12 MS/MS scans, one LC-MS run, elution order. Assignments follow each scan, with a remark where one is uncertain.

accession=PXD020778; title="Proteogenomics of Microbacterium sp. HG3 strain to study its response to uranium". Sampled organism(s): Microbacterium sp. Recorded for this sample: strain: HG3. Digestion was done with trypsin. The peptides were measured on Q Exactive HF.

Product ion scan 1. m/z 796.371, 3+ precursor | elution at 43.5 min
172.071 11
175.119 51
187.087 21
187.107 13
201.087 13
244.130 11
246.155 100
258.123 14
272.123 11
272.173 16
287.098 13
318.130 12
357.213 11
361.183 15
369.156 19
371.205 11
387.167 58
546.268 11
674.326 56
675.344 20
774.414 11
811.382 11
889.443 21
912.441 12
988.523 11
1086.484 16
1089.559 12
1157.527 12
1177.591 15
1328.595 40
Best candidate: EAWLAASETVGNASSTHGAGQDAR as its M+1 isotope, 0.98
Monoisotopic mass: 2385.0945 Da | Explained intensity: 71%
Fragment matches:
172.071	int. GN
175.119	y1
201.087	b2
246.155	y2
258.123	int. AW
318.130	int. SET
361.183	y3
369.156	b3-H2O
371.205	int. AWL
387.167	b3
546.268	y5
674.326	y7
811.382	y8
912.441	y9
1086.484	y11
1157.527	y12
1328.595	y14

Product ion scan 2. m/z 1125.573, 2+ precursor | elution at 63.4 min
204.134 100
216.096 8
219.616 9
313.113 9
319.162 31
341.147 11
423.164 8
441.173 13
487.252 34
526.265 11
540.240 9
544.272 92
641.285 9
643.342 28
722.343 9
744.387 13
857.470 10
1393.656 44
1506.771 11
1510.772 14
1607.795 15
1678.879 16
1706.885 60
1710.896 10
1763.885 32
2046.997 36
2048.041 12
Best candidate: AN[Ammonia-loss]GSQVTVGVRPEDITVGPADGK, 0.70
Fragment matches:
204.134	y2
216.096	int. SQ
313.113	b4
319.162	y3
341.147	int. GPAD
423.164	b5-H2O
441.173	b5
487.252	y5
526.265	y6-H2O
540.240	b6
544.272	y6
641.285	b7
643.342	y7
722.343	b8-H2O
744.387	y8
857.470	y9
1393.656	b14
1506.771	b15
1510.772	y15
1607.795	b16
1678.879	a17
1706.885	b17
1710.896	y17
1763.885	b18
2046.997	b21

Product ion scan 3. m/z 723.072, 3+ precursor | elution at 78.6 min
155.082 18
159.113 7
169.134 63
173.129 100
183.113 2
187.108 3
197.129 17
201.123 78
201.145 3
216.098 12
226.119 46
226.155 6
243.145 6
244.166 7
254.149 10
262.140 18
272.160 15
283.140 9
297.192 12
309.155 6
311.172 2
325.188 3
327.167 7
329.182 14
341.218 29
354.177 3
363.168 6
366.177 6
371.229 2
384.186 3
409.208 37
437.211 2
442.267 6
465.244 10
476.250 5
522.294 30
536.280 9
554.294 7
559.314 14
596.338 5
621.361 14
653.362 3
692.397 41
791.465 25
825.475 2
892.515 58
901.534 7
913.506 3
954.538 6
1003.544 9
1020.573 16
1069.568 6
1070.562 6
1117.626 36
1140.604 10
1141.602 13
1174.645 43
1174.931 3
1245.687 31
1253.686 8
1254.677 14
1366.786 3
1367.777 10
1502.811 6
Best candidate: AGPVFTNILLADEINRTPPK as its M+1 isotope, 0.90
Monoisotopic mass: 2165.1845 Da | Explained intensity: 15%
Fragment matches:
226.119	b3
226.155	y2-H2O
244.166	y2
297.192	a4
325.188	b4
341.218	y3
442.267	y4
954.538	y8
1069.568	y9
1140.604	y10
1141.602	y10 isotope
1253.686	y11

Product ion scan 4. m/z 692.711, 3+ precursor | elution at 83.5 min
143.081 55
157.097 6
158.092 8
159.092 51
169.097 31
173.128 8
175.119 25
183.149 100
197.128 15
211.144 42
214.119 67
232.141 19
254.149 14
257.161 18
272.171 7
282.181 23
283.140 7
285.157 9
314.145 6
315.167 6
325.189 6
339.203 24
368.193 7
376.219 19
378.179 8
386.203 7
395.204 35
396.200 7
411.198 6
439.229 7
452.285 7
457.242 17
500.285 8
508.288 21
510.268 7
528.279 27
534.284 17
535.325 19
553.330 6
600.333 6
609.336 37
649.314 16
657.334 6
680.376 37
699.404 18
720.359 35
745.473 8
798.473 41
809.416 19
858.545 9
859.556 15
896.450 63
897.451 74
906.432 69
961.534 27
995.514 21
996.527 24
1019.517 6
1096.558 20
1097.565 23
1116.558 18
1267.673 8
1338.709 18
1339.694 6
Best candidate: AAAASGVPIAGLTVSEATIYGR as its M+1 isotope, 0.99
Monoisotopic mass: 2074.1059 Da | Explained intensity: 49%
Fragment matches:
143.081	b2
158.092	y1-NH3
175.119	y1
214.119	b3
232.141	y2
254.149	int. GVP
257.161	a4
282.181	int. PIA
285.157	b4
315.167	int. ASGV
339.203	int. PIAG
378.179	y3-NH3
395.204	y3
411.198	b6-H2O
452.285	int. PIAGL
500.285	a7
508.288	y4
510.268	b7-H2O
528.279	b7
609.336	y5
680.376	y6
809.416	y7
896.450	y8
897.451	y8 isotope
995.514	y9
1096.558	y10
1097.565	y10 isotope

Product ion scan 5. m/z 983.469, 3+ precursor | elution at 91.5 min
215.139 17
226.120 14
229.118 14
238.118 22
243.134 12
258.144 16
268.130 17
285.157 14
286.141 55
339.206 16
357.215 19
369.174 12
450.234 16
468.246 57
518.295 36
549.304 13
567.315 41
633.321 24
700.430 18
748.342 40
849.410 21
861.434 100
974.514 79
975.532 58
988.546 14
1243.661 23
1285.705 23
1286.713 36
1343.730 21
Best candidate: ELAATVASTDAADGDDTGPTLILDDETIR as its M+2 isotope, 0.90
Monoisotopic mass: 2945.3989 Da | Explained intensity: 61%
Fragment matches:
215.139	a2
229.118	int. LD
243.134	b2
258.144	int. VAS
357.215	int. LAAT
468.246	b5-H2O
518.295	y4
567.315	b6-H2O
633.321	y5
748.342	y6
861.434	y7
974.514	y8
1285.705	y11
1286.713	y11 isotope

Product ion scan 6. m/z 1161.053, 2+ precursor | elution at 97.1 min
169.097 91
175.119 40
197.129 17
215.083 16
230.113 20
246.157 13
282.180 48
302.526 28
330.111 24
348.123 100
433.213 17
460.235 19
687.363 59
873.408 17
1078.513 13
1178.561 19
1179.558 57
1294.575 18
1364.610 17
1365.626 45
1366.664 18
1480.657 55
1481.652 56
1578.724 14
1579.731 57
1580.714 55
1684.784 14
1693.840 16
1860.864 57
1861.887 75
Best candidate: MTDLPAIVDADTGFGEPMN[Deamidated]VAR, 0.85; or MTDLPAIVDADTGFGEPMNVAR as its M+1 isotope, 0.05
The 1 Da shift has two readings: isotope or deamidation.
Monoisotopic mass: 2320.0715 Da | Explained intensity: 65%
Fragment matches for the leading candidate:
169.097	int. PA
175.119	y1
215.083	b2-H2O
246.157	y2
282.180	int. LPA
330.111	b3-H2O
348.123	b3
873.408	y17-H2O++
1078.513	y10
1179.558	y11
1294.575	y12
1365.626	y13
1480.657	y14
1481.652	y14 isotope
1579.731	y15
1860.864	y18

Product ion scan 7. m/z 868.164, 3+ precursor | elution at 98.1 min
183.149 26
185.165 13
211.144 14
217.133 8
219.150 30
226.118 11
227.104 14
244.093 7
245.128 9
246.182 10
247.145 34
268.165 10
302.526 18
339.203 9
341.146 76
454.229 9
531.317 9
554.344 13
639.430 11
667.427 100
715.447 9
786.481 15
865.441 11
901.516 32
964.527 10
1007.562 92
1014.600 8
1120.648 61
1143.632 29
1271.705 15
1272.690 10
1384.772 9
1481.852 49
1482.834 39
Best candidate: RGALGVLPQDLPLQELDAAIREVK as its M+1 isotope, 0.99
Monoisotopic mass: 2600.4650 Da | Explained intensity: 75%
Fragment matches:
183.149	int. LP-CO
211.144	int. LP
226.118	int. PQ
244.093	int. QD
246.182	y2
339.203	int. LPQ
341.146	int. PQD
454.229	int. LPQD
531.317	y4
554.344	b6
639.430	a7
667.427	b7
715.447	y6
786.481	y7
901.516	y8
1007.562	b10
1014.600	y9
1120.648	b11
1143.632	y10
1271.705	y11
1384.772	y12
1481.852	y13

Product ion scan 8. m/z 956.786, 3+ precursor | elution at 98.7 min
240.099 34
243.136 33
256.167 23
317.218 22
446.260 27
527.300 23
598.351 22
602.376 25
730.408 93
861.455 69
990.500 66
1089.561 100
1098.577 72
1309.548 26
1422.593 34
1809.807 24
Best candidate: M[Oxidation]TTTSHFDSVDALEQVVEMGQVEGIK as its M+1 isotope, 0.85; or M[Oxidation]TTTSHFDSVDALEQ[Deamidated]VVEMGQVEGIK, 0.05
The 1 Da shift has two readings: isotope or deamidation.
Monoisotopic mass: 2866.3365 Da | Explained intensity: 68%
Fragment matches for the leading candidate:
243.136	int. LE
317.218	y3
446.260	y4
730.408	y7
861.455	y8
990.500	y9
1089.561	y10
1309.548	b12
1422.593	b13

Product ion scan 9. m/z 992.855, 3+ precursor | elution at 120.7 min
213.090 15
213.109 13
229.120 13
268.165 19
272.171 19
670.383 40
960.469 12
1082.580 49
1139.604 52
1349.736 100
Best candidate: ATELGPSSLGSVIDEGLPLGPTVDGDLLPR as its M+1 isotope, 0.60
Fragment matches:
268.165	int. LGP
272.171	y2
670.383	y6
1082.580	y10
1139.604	y11
1349.736	y13

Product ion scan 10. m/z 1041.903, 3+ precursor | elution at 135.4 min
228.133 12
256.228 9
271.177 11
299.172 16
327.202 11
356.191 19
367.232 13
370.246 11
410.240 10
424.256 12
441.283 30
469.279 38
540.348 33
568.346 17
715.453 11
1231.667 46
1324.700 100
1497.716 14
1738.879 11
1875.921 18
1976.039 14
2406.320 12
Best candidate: GLAGGLVPTIGLVVHEIGDPYFSDIASGVIR as its M+1 isotope, 0.90
Monoisotopic mass: 3121.6812 Da | Explained intensity: 75%
Fragment matches:
228.133	int. GGL
271.177	y2-NH3
299.172	b4
327.202	int. GGLV
356.191	b5
367.232	int. GLVP
370.246	y3-NH3
441.283	a6
469.279	b6
540.348	a7
568.346	b7
715.453	y7
1324.700	y12
1738.879	y16
1875.921	y17

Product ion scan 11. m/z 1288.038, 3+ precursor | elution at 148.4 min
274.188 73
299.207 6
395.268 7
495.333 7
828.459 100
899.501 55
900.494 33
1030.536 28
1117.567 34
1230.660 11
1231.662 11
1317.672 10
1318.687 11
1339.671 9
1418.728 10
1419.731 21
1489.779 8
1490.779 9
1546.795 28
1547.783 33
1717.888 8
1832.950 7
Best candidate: LGKPVGIC[Carbamidomethyl]GEAAADPLLAVVLVGLGATSLSMAPSALADVR as its M+2 isotope, 0.90
Monoisotopic mass: 3859.0951 Da | Explained intensity: 84%
Fragment matches:
274.188	y2
299.207	b3
395.268	int. PLLA
495.333	b5
828.459	y8
899.501	y9
1030.536	y10
1117.567	y11
1230.660	y12
1231.662	y12 isotope
1317.672	y13
1318.687	y13 isotope
1339.671	b14
1418.728	y14
1419.731	y14 isotope
1489.779	y15
1490.779	y15 isotope
1546.795	y16

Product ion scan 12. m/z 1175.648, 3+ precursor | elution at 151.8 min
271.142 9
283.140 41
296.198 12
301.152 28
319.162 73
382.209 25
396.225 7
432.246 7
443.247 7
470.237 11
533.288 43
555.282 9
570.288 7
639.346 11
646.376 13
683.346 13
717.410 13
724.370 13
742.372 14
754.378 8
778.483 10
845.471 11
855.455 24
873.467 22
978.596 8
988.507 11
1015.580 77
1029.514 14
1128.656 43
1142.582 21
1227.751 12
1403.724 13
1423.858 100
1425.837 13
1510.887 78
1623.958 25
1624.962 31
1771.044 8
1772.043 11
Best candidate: AQTVSTTAIDPTVAAGAAQFLSPVVLGLQALTIN[Deamidated]GK, 0.85
Monoisotopic mass: 3523.9138 Da | Explained intensity: 83%
Fragment matches:
271.142	int. AAQ
283.140	b3-H2O
296.198	int. PVV
301.152	b3
319.162	y3
382.209	b4-H2O
432.246	y4
443.247	int. LTIN[Deamidated]
533.288	y5
570.288	b6-H2O
646.376	y6
717.410	y7
742.372	b8-H2O
845.471	y8
855.455	b9-H2O
873.467	b9
988.507	b10
1015.580	y10
1128.656	y11
1227.751	y12
1423.858	y14
1510.887	y15
1623.958	y16
1624.962	y16 isotope
1771.044	y17
1772.043	y17 isotope